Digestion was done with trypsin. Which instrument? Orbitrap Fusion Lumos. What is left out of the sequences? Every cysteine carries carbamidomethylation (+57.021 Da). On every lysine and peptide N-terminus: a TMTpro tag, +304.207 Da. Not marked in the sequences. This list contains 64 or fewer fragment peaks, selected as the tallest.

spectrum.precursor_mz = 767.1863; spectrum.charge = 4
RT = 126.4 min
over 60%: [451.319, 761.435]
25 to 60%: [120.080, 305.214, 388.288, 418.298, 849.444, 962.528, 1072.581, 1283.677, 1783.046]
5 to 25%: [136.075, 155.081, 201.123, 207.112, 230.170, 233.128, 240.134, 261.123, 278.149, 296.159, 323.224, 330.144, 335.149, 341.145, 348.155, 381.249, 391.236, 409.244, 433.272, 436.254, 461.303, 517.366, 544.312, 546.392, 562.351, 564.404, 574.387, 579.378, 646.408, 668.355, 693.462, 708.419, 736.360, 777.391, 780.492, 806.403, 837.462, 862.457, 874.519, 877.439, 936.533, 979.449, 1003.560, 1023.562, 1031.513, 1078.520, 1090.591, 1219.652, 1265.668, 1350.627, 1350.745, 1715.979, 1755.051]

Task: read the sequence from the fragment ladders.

Since the precursor at m/z 767.1863 has charge 4+, its neutral mass is 3064.716 Da.

Here is the y series, read from the C-terminus and starting from water plus a proton (19.018):
y1 451.319: +432.301 = K(+304.21)
y2 579.378: +128.059 = Q
y3 708.419: +129.041 = E
y4 837.462: +129.043 = E
y5 936.533: +99.071 = V
y6 1023.562: +87.029 = S
y8 1283.677: +260.115 = a gap that fits L/I + M(+15.99), or P + Y (order open)
y9 1715.979: +432.302 = K(+304.21)
Last y ion to MH+: 1349.74 = a gap that this step does not resolve

b ions, from the N-terminus, starting at a proton (1.007):
b1 418.298: +417.291 = L/I with the terminal +304.21
b2 517.366: +99.068 = V
b3 646.408: +129.042 = E
b4 761.435: +115.027 = D
b5 874.519: +113.084 = L/I
b6 1003.560: +129.041 = E
b7 1090.591: +87.031 = S
b9 1350.745: +260.154 = a gap that fits F + L/I (order open)
b10 1783.046: +432.301 = K(+304.21)

Combined: LVEDLES<260.154>K<260.115>SVEEQK. These steps give only the mass of each gap. L is written for L/I.

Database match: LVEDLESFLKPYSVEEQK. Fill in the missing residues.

The gap of 260.154 is FL, calculated 260.152.
The gap of 260.115 is PY, calculated 260.116.
Whole peptide: calculated 3064.715 Da, measured 3064.716.

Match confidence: very high
Ion assignments: 120.080 is imm F, 136.075 is imm Y, 233.128 is internal PY-CO, 261.123 is internal PY, 305.214 is whole tag, 330.144 is internal PYS-H2O, 348.155 is internal PYS, 418.298 is b1, 451.319 is y1, 517.366 is b2, 546.392 is internal LK, 562.351 is y2-NH3, 579.378 is y2, 646.408 is b3, 693.462 is internal FLK, 708.419 is y3, 761.435 is b4, 780.492 is internal SFLK, 837.462 is y4, 874.519 is b5, 936.533 is y5, 1003.560 is b6, 1023.562 is y6, 1072.581 is b7-H2O, 1090.591 is b7, 1219.652 is b8-H2O, 1265.668 is y8-H2O, 1283.677 is y8, 1350.745 is b9, 1715.979 is y9, 1755.051 is a10, 1783.046 is b10